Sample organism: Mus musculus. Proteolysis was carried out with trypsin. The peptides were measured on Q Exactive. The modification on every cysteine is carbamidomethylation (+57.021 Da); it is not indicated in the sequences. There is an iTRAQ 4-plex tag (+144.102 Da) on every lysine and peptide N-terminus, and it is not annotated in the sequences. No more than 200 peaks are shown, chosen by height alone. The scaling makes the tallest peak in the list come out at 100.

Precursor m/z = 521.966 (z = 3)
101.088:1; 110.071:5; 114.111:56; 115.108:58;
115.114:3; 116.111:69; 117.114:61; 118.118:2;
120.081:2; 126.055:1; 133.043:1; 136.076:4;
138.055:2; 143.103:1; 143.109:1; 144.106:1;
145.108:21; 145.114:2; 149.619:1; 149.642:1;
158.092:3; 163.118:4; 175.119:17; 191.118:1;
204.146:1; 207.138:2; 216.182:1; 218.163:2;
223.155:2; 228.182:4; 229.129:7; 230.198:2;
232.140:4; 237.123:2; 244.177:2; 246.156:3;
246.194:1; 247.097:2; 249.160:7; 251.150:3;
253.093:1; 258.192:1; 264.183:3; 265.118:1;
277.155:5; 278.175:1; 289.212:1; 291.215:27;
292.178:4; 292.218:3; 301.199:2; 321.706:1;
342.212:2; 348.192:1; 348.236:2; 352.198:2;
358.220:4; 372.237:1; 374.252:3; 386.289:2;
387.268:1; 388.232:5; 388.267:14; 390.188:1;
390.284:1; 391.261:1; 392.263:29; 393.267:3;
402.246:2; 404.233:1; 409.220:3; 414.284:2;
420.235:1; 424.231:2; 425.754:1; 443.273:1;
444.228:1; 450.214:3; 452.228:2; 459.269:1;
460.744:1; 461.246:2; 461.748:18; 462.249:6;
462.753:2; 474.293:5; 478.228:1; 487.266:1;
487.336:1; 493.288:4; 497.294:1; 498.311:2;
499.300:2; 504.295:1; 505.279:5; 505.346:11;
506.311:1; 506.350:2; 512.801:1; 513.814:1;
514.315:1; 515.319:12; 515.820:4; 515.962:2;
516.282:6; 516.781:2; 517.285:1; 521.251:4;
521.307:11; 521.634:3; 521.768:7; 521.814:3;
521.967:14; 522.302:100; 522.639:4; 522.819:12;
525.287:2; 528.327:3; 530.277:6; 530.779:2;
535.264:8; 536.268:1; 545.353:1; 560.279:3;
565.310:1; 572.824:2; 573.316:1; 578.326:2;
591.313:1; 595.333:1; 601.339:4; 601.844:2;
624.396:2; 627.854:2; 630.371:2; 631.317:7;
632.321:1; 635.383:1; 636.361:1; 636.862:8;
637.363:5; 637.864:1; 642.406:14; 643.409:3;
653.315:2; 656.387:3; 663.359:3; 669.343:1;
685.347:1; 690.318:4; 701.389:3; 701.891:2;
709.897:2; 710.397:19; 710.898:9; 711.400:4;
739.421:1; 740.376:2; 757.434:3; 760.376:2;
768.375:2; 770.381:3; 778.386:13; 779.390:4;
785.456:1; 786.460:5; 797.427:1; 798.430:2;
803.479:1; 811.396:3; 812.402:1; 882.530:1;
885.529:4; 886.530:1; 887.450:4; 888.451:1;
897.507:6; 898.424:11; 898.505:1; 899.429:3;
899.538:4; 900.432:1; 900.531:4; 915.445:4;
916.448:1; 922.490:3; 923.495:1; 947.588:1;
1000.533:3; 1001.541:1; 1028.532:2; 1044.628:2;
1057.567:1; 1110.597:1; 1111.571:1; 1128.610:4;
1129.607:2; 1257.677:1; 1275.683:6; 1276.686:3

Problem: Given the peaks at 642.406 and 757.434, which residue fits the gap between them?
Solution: The distance between the peaks is 115.028, which fits the residue mass of aspartate (D), 115.027.

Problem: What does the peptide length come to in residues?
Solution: Length: 10 residues.

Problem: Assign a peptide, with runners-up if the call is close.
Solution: {"FAGDKDHLTK": "confident"}

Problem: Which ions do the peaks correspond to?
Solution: 110.07: immonium H | 114.11: reporter | 115.11: reporter | 115.11: reporter | 116.11: reporter | 117.11: reporter | 118.12: reporter isotope | 120.08: immonium F | 145.11: whole tag | 264.18: a1 | 291.22: y1 | 292.18: b1 | 292.22: y1 isotope | 321.71: y4^2 | 352.20: int. HLT | 374.25: y2-H2O | 392.26: y2 | 393.27: y2 isotope | 404.23: b5^2 | 420.24: b3 | 461.75: b6^2 | 462.25: b6^2 isotope | 462.75: b6^2 2nd isotope | 487.34: y3-H2O | 505.35: y3 | 506.31: y6-H2O^2 | 506.35: y3 isotope | 515.32: y6^2 | 515.82: y6^2 isotope | 515.96: p-H2O^3 | 521.97: p^3 | 525.29: int. KDH | 530.28: b7^2 | 530.78: b7^2 isotope | 535.26: b4 | 536.27: b4 isotope | 560.28: int. GDKD | 601.34: y8^2 | 601.84: y8^2 isotope | 624.40: y4-H2O | 627.85: y9-H2O^2 | 636.86: y9^2 | 637.36: y9^2 isotope | 637.86: y9^2 2nd isotope | 642.41: y4 | 643.41: y4 isotope | 739.42: y5-H2O | 757.43: y5 | 922.49: b6 | 923.50: b6 isotope

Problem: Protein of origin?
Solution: Protein S100-A10 (S100a10, P08207), residues 19 to 28.

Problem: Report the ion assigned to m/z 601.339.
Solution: It is y8^2 at m/z 601.339: the last 8 residues (GDKDHLTK), charge 2+.